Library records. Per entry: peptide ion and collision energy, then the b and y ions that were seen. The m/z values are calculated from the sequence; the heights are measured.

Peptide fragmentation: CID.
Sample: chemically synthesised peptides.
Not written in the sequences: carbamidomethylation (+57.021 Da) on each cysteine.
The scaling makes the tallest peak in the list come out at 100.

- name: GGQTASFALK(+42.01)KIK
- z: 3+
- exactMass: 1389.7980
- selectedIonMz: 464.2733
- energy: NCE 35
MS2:
243.1088 (I=5) b3
260.1969 (I=2) y2
344.1565 (I=4) b4
371.7629 (I=1) y6(2+)
415.1936 (I=5) b5
445.2971 (I=6) y7(2+)
488.8131 (I=13) y8(2+)
524.3317 (I=22) y9(2+)
558.3973 (I=1) y4
566.3115 (I=1) b11(2+)
574.8555 (I=100) y10(2+)
622.8535 (I=2) b12(2+)
638.8848 (I=41) y11(2+)
$$$$

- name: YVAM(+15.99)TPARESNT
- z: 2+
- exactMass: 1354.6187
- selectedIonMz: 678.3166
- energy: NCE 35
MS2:
234.1084 (I=3) y2
263.1390 (I=17) b2
321.1405 (I=3) y3
334.1761 (I=10) b3
450.1831 (I=3) y4
481.2115 (I=17) b4
511.7322 (I=3) y9(2+)
518.2501 (I=8) b9(2+)
547.2507 (I=39) y10(2+)
561.7661 (I=7) b10(2+)
582.2592 (I=25) b5
596.7850 (I=13) y11(2+)
606.2842 (I=16) y5
618.7875 (I=82) b11(2+)
750.3491 (I=5) b7
774.3741 (I=100) y7
875.4218 (I=45) y8
906.4502 (I=16) b8
1022.4572 (I=18) y9
1035.4928 (I=15) b9
1093.4943 (I=52) y10
1122.5248 (I=25) b10
1236.5677 (I=1) b11
$$$$

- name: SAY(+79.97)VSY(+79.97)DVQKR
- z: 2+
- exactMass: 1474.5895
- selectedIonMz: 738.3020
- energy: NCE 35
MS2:
303.2139 (I=9) y2
402.1061 (I=67) b3
431.2725 (I=19) y3
444.7024 (I=1) y6(2+)
488.2184 (I=13) y7(2+)
501.1745 (I=26) b4
530.3409 (I=36) y4
537.7526 (I=11) y8(2+)
588.2065 (I=7) b5
645.3679 (I=33) y5
651.2462 (I=2) b10(2+)
659.2675 (I=87) y9(2+)
694.7860 (I=9) y10(2+)
831.2362 (I=3) b6
888.3975 (I=29) y6
946.2631 (I=18) b7
975.4296 (I=100) y7
1045.3315 (I=6) b8
1074.4979 (I=76) y8
1173.3901 (I=5) b9
1301.4851 (I=5) b10
1317.5276 (I=4) y9
$$$$

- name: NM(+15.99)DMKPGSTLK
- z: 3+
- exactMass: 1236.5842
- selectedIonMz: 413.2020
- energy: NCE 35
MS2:
130.6021 (I=2) y2(2+)
147.1128 (I=5) y1
181.1259 (I=14) y3(2+)
260.1969 (I=7) y2
262.0856 (I=27) b2
301.6790 (I=57) y6(2+)
318.6276 (I=5) b5(2+)
361.2445 (I=5) y3
365.7265 (I=20) y7(2+)
367.1540 (I=20) b6(2+)
377.1125 (I=34) b3
395.6648 (I=34) b7(2+)
431.2468 (I=75) y8(2+)
488.7602 (I=100) y9(2+)
489.7046 (I=68) b9(2+)
505.2980 (I=9) y5
508.1530 (I=14) b4
546.2466 (I=5) b10(2+)
562.2780 (I=34) y10(2+)
602.3508 (I=57) y6
636.2480 (I=5) b5
$$$$

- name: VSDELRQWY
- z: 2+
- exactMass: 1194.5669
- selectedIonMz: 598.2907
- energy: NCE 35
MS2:
182.0812 (I=8) y1
187.1077 (I=4) b2
302.1347 (I=2) b3
350.6848 (I=22) b6(2+)
368.1605 (I=19) y2
414.7141 (I=3) b7(2+)
431.1772 (I=6) b4
496.2191 (I=7) y3
505.2405 (I=7) y7(2+)
507.7538 (I=100) b8(2+)
544.2613 (I=10) b5
548.7565 (I=6) y8(2+)
652.3202 (I=27) y4
700.3624 (I=16) b6
765.4042 (I=16) y5
828.4210 (I=49) b7
894.4468 (I=8) y6
1009.4738 (I=18) y7
1014.5003 (I=33) b8
1096.5059 (I=5) y8
$$$$